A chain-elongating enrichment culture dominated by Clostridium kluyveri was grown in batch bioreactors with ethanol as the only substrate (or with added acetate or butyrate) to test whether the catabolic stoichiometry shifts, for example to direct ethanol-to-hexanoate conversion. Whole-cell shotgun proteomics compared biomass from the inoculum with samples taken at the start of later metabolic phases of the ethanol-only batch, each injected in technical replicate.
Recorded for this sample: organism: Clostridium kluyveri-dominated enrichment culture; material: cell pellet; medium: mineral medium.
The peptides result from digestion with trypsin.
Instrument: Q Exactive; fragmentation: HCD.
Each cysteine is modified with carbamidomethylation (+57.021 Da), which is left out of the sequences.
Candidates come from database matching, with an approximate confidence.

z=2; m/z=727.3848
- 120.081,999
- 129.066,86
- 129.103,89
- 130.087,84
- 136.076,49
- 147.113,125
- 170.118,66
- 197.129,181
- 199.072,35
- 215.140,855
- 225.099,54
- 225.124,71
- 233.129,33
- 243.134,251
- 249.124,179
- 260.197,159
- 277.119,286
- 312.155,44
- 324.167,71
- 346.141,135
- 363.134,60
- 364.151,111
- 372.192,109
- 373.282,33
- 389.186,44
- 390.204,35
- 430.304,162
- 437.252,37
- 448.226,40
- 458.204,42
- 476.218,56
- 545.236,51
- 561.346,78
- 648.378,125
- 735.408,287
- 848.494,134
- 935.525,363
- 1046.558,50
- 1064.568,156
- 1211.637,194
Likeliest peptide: EIFESLSSMGIIK (almost certain, 99%)
Calculated mass: 1452.7534 Da
Backbone bonds with an ion: 11 of 12
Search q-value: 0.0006
Stretches of unproven order: E1-I2
Explained peaks: 120.081: immonium F, 215.140: a2, 935.525: y9, 735.408: y7, 277.119: internal FE, 243.134: b2, 1211.637: y11, 249.124: internal FE-CO, 430.304: y4, 260.197: y2, 1064.568: y10, 346.141: internal FES-H2O, 848.494: y8, 648.378: y6, 147.113: y1, 364.151: internal FES, 372.192: b3-H2O, 129.103: y1-H2O, 130.087: y1-NH3, 561.346: y5, 225.124: b2-H2O, 363.134: internal SSMG, 1046.558: y10-H2O, 389.186: internal SMGI, 390.204: b3, 373.282: y3